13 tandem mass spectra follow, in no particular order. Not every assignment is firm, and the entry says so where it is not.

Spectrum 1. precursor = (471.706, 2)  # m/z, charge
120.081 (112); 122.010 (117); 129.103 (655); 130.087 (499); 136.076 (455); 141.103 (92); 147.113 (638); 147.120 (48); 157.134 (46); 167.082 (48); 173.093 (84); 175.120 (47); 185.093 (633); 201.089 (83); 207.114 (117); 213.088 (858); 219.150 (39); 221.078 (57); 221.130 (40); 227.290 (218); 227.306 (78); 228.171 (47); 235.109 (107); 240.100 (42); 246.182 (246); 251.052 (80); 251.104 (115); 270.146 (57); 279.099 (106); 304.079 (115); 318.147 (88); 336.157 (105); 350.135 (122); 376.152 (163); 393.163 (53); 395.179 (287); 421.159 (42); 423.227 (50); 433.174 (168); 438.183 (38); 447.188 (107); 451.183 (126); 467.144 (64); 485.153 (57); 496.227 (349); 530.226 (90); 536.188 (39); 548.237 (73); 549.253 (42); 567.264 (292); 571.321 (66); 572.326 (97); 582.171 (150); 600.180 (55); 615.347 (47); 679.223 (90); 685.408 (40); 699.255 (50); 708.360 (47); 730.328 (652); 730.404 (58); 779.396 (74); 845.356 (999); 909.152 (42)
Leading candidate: PDYATC(mmts)VK
Chance of being right: 99%
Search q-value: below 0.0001
Stretches of unproven order: none
Assignments:
129.103  y1-H2O
130.087  y1-NH3
136.076  imm(Y)
147.113  y1
173.093  int AT
185.093  a2
207.114  int YA-CO
213.088  b2
228.171  y2-H2O
235.109  int YA
246.182  y2
251.052  int TC(mmts)
251.104  int DY-CO
279.099  int DY
318.147  int YAT-H2O
336.157  int YAT
350.135  int DYA
376.152  b3
395.179  y3
421.159  int ATC(mmts)V
447.188  b4
451.183  int DYAT
485.153  int YATC(mmts)
496.227  y4
530.226  b5-H2O
548.237  b5
549.253  y5-H2O
567.264  y5
679.223  b6-H2O
730.328  y6
845.356  y7

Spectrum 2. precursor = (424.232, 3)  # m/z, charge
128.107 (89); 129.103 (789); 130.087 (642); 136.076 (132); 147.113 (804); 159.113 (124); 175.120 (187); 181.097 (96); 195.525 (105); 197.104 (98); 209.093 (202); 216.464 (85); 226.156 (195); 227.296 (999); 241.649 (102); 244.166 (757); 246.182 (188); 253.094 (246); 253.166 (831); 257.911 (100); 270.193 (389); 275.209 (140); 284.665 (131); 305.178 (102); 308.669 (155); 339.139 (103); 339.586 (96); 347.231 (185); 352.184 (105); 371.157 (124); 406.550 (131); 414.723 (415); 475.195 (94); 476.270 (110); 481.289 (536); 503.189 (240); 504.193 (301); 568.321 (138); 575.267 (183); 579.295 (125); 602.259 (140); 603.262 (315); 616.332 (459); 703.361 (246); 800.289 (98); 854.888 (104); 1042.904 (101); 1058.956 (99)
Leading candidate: LRPNSSGT(-h2o)ETVK
Chance of being right: 80%
Alternatives: LRPNSSGTE(-h2o)TVK, probability 5%; anything else, probability 15%
Too few site-determining ions to place the modification firmly.
Species: Arabidopsis thaliana
Assignments for the leading candidate:
129.103  y1-H2O
130.087  y1-NH3
147.113  y1
175.120  b3-H2O++
246.182  y2
253.166  b2-NH3
270.193  b2
284.665  b5++
308.669  y6++
347.231  y3
352.184  y7++
371.157  int GT(-h2o)ET
476.270  y4
481.289  b4
568.321  b5
579.295  y11++
616.332  y6
703.361  y7

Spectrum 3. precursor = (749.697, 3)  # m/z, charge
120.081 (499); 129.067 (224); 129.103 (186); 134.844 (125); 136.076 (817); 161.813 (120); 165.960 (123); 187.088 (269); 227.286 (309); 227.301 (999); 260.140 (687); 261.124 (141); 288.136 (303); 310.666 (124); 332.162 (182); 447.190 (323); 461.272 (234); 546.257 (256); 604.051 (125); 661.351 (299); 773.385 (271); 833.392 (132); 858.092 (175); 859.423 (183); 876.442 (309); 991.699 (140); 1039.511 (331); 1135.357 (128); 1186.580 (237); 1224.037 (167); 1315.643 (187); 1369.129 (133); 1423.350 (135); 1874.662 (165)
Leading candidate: TWPYADVVQFYQSAESNIK picked at isotope +1
Chance of being right: 90%
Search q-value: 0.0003
Stretches of unproven order: T1-W2, P3-V7, V8-Q9, Q12-S13, A14-E15, S16-K19
Assignments:
120.081  imm(F)
129.103  y1-H2O
136.076  imm(Y)
260.140  a2
261.124  int PY
288.136  b2
332.162  int PYA
447.190  int PYAD
461.272  y4
546.257  int PYADV
661.351  y6
833.392  b7
859.423  y8-NH3
876.442  y8
1039.511  y9
1186.580  y10

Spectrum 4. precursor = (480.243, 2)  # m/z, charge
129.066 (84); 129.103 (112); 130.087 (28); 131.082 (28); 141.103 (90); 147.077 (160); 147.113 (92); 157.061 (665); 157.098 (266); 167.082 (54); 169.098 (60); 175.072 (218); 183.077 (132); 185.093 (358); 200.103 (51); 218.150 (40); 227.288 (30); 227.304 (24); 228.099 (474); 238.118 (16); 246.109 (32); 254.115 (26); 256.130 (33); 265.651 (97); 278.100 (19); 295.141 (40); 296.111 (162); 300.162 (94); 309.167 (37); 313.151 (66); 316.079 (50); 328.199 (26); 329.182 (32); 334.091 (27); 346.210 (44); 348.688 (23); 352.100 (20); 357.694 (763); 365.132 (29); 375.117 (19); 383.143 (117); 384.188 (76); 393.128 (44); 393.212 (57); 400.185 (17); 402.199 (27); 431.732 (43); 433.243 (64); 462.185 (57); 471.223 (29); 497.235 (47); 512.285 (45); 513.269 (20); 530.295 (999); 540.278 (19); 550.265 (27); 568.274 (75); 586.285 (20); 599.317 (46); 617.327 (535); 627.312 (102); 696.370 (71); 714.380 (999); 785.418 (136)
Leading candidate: SSAPDNGIAK
Chance of being right: 35%
Alternatives: anything else, probability 65%
Assignments:
129.103  y1-H2O
130.087  y1-NH3
141.103  int AP-CO
147.077  a2
147.113  y1
157.061  b2-H2O
169.098  int AP
175.072  b2
218.150  y2
228.099  b3-H2O
238.118  int SAP-H2O
246.109  b3
256.130  int SAP
300.162  y6-H2O++
309.167  y6++
348.688  y7-H2O++
357.694  y7++
393.212  y8++
400.185  int DNGI
497.235  int PDNGI
568.274  int PDNGIA
599.317  y6-H2O
617.327  y6
696.370  y7-H2O
714.380  y7
785.418  y8

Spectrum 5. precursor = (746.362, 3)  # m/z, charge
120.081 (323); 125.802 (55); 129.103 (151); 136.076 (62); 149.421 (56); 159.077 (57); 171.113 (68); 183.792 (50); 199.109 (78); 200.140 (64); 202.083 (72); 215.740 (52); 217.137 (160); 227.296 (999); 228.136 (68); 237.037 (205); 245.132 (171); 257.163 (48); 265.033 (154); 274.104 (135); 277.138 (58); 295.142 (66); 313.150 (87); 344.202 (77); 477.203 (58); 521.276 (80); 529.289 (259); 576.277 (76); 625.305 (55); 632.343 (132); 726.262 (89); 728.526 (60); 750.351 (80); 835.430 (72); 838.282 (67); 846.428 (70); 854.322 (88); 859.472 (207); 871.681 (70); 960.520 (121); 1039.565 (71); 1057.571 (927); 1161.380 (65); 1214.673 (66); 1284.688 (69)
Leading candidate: DC(mmts)LSNFQVAGVPTNIN(-nh3)FLQK
Chance of being right: 35%
Alternatives: anything else, probability 65%
Assignments:
120.081  imm(F)
129.103  y1-H2O
171.113  int VA
199.109  int PT
200.140  int QV-CO
202.083  int SN
228.136  int QV
237.037  a2
257.163  y2-H2O
265.033  b2
295.142  int PTN-H2O
313.150  int PTN
529.289  y9++
632.343  y5
726.262  b6
854.322  b7
859.472  y7
960.520  y8
1039.565  y9-H2O
1057.571  y9

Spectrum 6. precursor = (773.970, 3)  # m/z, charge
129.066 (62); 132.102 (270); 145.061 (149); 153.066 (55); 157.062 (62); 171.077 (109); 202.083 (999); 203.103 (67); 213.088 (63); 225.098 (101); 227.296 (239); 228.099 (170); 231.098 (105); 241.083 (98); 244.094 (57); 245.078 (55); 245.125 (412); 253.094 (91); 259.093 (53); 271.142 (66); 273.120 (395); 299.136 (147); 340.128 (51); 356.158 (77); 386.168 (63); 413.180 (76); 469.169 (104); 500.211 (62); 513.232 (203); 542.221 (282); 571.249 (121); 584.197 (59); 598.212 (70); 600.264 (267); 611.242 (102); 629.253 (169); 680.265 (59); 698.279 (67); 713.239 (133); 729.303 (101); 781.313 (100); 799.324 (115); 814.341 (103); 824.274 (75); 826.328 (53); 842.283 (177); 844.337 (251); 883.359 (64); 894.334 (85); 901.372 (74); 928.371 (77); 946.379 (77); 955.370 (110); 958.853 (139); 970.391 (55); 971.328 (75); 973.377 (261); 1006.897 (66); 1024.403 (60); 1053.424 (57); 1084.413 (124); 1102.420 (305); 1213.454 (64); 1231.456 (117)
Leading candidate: SGGAP(ox)GGAGGESSTEEEDESHDEL
Chance of being right: 90%
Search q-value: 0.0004
Stretches of unproven order: S1-G2, G9-E11, S13-T14, H21-E23
Assignments:
129.066  int GA
132.102  y1
145.061  b2
171.077  int P(ox)G
202.083  b3
203.103  int TE-CO
213.088  int TE-H2O
225.098  int SH
228.099  int P(ox)GG
231.098  int TE
241.083  int EE-H2O
244.094  int GGE
245.078  int ED
245.125  a4
253.094  int HD
259.093  int EE
273.120  b4
299.136  int GGAP(ox)
340.128  int SHD
356.158  int P(ox)GGAG
386.168  b5
413.180  int P(ox)GGAGG
469.169  int DESH
500.211  b7
513.232  y4
571.249  b8
600.264  y5
729.303  y6
814.341  b11
826.328  y7-H2O
844.337  y7
883.359  b12-H2O
901.372  b12
955.370  y8-H2O
970.391  b13-H2O
973.377  y8
1024.403  y20++
1084.413  y9-H2O
1102.420  y9
1213.454  y10-H2O
1231.456  y10

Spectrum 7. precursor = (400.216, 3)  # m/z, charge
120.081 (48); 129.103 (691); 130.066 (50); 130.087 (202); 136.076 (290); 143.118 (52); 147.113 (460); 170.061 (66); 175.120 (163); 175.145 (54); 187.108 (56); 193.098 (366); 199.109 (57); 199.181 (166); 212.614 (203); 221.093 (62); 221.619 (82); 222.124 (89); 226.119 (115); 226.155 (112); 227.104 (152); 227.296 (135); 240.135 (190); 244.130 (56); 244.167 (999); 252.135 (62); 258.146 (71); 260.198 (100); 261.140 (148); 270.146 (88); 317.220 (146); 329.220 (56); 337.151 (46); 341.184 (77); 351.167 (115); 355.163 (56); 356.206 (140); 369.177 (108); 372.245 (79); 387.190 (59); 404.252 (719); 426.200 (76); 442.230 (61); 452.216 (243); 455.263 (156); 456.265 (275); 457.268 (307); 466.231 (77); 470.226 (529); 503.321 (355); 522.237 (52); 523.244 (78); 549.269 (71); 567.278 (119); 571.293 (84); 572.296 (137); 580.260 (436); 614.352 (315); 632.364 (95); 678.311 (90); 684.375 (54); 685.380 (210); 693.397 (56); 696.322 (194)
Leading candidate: unidentified

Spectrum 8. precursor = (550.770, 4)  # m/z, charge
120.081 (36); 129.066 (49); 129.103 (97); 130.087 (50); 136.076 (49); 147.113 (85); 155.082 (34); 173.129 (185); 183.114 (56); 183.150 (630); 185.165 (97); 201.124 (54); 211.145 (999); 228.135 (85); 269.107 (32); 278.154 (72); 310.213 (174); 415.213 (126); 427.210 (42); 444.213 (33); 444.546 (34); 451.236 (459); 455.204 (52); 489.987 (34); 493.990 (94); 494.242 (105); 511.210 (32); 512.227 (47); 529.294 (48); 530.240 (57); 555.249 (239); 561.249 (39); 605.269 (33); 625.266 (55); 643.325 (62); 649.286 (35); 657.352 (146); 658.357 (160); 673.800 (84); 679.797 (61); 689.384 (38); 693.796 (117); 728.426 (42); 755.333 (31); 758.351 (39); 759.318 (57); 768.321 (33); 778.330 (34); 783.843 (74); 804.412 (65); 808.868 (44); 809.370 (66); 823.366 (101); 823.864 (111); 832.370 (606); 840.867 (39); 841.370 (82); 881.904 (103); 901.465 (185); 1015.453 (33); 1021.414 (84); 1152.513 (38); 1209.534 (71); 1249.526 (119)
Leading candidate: AGVPLVPGYHGHEQDIDHMK
Chance of being right: 99%
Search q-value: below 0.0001
Stretches of unproven order: A1-G2, P4-L5, E13-Q14
Assignments:
129.066  b2
129.103  y1-H2O
130.087  y1-NH3
136.076  imm(Y)
147.113  y1
228.135  b3
278.154  y2
310.213  int VPL
415.213  y3
455.204  int PGYH
493.990  y17++++
494.242  y17++++ 13C
512.227  y4-H2O
530.240  y4
555.249  y14+++
605.269  y10++
643.325  y5
649.286  int PGYHGH
673.800  y11++
755.333  y12++
758.351  y6
783.843  y13++
823.366  y14-H2O++
823.864  y14-NH3++
832.370  y14++
881.904  y15++
1015.453  y8
1152.513  y9
1209.534  y10

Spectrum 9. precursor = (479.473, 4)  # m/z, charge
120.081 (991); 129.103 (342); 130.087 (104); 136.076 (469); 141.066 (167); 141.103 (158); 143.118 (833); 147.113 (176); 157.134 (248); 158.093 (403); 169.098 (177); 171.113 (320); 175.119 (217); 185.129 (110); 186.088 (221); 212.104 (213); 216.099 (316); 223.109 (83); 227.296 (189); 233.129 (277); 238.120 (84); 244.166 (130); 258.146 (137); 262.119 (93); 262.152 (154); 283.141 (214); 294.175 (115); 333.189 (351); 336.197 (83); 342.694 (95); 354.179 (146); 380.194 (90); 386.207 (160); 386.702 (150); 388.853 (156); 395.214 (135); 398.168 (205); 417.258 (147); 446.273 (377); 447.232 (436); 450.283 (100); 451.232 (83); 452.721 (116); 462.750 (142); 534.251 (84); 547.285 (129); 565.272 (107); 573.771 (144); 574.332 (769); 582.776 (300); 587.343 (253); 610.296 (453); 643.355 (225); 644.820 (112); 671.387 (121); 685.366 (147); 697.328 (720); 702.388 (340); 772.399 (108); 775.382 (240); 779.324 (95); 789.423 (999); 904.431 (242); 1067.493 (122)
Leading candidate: NAPAPNADPYSDN(deam)HFRK
Chance of being right: 95%
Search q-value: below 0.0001
Species: Arabidopsis thaliana
Stretches of unproven order: N1-A2, A7-D8, S11-N13, F15-R16
Assignments:
120.081  imm(F)
129.103  y1-H2O
130.087  y1-NH3
136.076  imm(Y)
147.113  y1
158.093  a2
186.088  b2
283.141  b3
294.175  y4++
354.179  b4
380.194  int PAPN
388.853  y9+++
398.168  int PNAD
450.283  y3
451.232  b5
452.721  y7++
534.251  y8++
565.272  b6
573.771  y9-H2O++
582.776  y9++
587.343  y4
904.431  y7
1067.493  y8

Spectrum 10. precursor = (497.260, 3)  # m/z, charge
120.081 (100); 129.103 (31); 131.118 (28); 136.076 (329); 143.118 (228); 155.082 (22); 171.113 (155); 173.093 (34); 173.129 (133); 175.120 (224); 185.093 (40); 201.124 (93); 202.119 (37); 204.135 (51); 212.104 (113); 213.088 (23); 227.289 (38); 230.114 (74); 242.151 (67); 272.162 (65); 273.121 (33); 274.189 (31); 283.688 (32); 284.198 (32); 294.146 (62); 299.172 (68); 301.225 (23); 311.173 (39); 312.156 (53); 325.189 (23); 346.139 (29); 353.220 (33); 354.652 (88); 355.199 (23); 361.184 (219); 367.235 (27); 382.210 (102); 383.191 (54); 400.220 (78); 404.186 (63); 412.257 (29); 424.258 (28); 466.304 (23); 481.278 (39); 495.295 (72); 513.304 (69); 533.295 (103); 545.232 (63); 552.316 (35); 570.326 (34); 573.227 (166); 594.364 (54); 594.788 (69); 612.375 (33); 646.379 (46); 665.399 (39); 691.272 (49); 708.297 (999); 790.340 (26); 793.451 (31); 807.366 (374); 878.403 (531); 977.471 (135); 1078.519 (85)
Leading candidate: LGIQTVAVYS(-h2o)DADR
Chance of being right: 45%
Alternatives: LGIQTVAVYSD(-h2o)ADR, probability 40%
Too few site-determining ions to place the modification firmly.
Assignments for the leading candidate:
136.076  imm(Y)
143.118  a2
171.113  b2
173.129  int TV-CO
175.120  y1
201.124  int TV
202.119  int QT-CO
212.104  int QT-H2O
230.114  int QT
242.151  int IQ
272.162  int TVA
273.121  y5++
284.198  b3
299.172  int GIQ
346.139  y6-NH3++
354.652  y6++
361.184  y3
400.220  int GIQT
404.186  y7++
412.257  b4
495.295  b5-H2O
513.304  b5
545.232  y5
594.364  b6-H2O
594.788  y11-H2O++
612.375  b6
665.399  b7-H2O
691.272  y6-NH3
708.297  y6
790.340  y7-NH3
807.366  y7
878.403  y8
977.471  y9
1078.519  y10

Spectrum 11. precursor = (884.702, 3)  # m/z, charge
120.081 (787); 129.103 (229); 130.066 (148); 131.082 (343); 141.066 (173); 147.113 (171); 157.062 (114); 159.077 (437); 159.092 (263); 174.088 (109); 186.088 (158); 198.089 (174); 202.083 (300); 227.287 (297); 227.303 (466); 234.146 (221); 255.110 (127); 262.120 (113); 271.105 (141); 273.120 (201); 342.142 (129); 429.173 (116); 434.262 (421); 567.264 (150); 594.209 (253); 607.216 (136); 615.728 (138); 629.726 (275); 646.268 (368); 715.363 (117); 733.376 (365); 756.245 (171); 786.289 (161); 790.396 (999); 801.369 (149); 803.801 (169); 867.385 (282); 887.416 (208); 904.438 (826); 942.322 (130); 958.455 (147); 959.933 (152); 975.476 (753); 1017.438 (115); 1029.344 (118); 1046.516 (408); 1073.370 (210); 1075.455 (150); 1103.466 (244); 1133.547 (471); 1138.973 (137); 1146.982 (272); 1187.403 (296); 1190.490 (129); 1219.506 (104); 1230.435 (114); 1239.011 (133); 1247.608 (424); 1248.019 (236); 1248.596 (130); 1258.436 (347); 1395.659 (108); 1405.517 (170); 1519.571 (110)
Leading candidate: ASGGSSGDDWMNAFNSAANGPSDSLSK with a sodium ion in place of a proton (+21.982 Da) (unlocalised)
Chance of being right: 90%
Assignments:
120.081  imm(F)
129.103  y1-H2O
131.082  a2
141.066  b2-H2O
147.113  y1
159.077  b2
159.092  imm(W)
174.088  int NS-CO
186.088  int NA
198.089  b3-H2O
202.083  int NS
234.146  y2
255.110  b4-H2O
262.120  int FN
273.120  b4
342.142  b5-H2O
429.173  b6-H2O
434.262  y4
715.363  y7-H2O
733.376  y7
756.245  b9
790.396  y8
887.416  y9-NH3
904.438  y9
942.322  b10
958.455  y10-NH3
975.476  y10
1017.438  y19++
1046.516  y11
1073.370  b11
1103.466  y21++
1133.547  y12
1146.982  y22++
1187.403  b12
1190.490  y23++
1239.011  y25-NH3++
1247.608  y13
1258.436  b13
1405.517  b14
1519.571  b15

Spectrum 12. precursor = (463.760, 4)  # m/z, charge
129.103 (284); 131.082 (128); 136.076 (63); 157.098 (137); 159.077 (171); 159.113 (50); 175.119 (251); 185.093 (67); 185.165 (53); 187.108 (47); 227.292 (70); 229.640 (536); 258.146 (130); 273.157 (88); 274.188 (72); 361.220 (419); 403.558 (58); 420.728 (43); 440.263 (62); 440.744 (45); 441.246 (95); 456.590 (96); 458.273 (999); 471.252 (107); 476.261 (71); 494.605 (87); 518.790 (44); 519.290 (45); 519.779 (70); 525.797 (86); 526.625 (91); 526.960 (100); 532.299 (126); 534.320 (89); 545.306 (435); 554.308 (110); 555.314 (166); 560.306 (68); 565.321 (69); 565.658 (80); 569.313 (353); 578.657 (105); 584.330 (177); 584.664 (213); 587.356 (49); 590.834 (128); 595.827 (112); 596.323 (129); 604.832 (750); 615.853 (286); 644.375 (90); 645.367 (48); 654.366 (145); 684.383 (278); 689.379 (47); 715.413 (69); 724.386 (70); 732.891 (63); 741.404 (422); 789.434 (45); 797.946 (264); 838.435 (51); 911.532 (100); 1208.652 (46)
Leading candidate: TGVLNHYRPVAVSPSVR
Chance of being right: 99%
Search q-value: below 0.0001
Stretches of unproven order: none
Assignments:
129.103  int GV-CO
131.082  a2
136.076  imm(Y)
157.098  int GV
159.077  b2
159.113  int VS-CO
175.119  y1
185.093  int SP
187.108  int VS
229.640  y4++
258.146  b3
273.157  y5++
274.188  y2
361.220  y3
403.558  b11+++
440.263  y4-H2O
441.246  y4-NH3
456.590  y12+++
458.273  y4
471.252  b8++
494.605  y13+++
519.779  b9++
532.299  y14+++
534.320  y10++
545.306  y5
560.306  b10-H2O++
565.321  y15+++
565.658  y15+++ 13C
569.313  b10++
584.330  y16+++
584.664  y16+++ 13C
595.827  b11-H2O++
596.323  b11-NH3++
604.832  b11++
615.853  y11++
644.375  y6
645.367  b12-H2O++
654.366  b12++
684.383  y12++
715.413  y7
732.891  y13-NH3++
741.404  y13++
789.434  y14-NH3++
797.946  y14++
911.532  y9
1208.652  b11

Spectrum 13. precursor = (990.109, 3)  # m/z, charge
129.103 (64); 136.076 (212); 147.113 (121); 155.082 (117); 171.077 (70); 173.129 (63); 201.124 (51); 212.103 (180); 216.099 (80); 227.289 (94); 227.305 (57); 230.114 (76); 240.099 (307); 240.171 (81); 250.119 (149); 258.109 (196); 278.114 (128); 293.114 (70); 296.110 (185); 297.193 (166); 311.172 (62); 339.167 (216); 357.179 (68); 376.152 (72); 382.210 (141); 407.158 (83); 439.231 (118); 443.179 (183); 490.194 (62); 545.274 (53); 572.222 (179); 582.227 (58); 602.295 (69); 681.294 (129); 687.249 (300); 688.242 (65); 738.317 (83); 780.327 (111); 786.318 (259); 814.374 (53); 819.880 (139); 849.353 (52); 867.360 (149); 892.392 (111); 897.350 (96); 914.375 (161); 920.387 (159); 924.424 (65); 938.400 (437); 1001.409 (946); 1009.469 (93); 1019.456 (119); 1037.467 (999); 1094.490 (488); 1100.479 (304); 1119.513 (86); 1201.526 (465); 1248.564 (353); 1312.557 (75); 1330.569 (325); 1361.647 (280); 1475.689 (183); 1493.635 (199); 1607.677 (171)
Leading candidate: no peptide assigned

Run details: The specimen is from Arabidopsis thaliana. Recorded for this sample: strain: Col-0; material: seedlings, 7-day-old; extract: streptavidin pull-down of biotinylated proteins, on-bead trypsin digest. The peptides result from digestion with trypsin. The peptide ions were fragmented by HCD; the mass spectrometer was Orbitrap Exploris 480.